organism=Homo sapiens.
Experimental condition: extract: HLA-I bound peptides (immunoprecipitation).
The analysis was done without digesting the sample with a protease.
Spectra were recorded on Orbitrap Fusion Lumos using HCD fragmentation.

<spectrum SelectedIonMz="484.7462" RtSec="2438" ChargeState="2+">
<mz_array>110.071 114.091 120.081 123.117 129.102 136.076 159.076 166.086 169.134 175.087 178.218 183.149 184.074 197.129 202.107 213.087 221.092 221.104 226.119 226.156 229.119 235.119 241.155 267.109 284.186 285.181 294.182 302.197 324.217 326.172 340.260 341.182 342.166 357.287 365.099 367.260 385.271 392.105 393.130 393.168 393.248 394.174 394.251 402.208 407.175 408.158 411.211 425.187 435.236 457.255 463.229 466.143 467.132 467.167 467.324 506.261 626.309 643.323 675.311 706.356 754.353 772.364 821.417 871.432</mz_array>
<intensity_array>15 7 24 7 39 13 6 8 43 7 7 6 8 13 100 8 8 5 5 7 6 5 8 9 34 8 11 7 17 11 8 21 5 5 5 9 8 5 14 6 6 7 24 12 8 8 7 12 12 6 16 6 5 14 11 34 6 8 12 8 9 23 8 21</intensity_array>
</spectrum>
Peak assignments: 166.086 y1, 294.182 y2, 506.261 y4, 643.323 y5, 772.364 y6, 871.432 y7, 197.129 b2, 326.172 b3, 463.229 b4, 675.311 b6, 402.208 b7²⁺, 754.353 y6-H2O, 169.134 a2, 435.236 a4, 341.182 internal PDK, 110.071 H immonium, 120.081 F immonium
Putative peptide: PVEHPDKF
Reliability: 99%
Not ruled out: n/a
Modified residues: none
Elemental formula: C45H65N11O13
Theoretical neutral mass: 967.4763 Da
Error: +1.6 ppm
Matched intensity: 36%
Cleavages seen: 6 of 7
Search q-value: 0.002
Source protein: Transitional endoplasmic reticulum ATPase (VCP, P55072)
Protein positions: 496-503
Protein's organism: Homo sapiens
Measured neutral mass: 967.478 Da
Order not fixed by the main ion series: P5-D6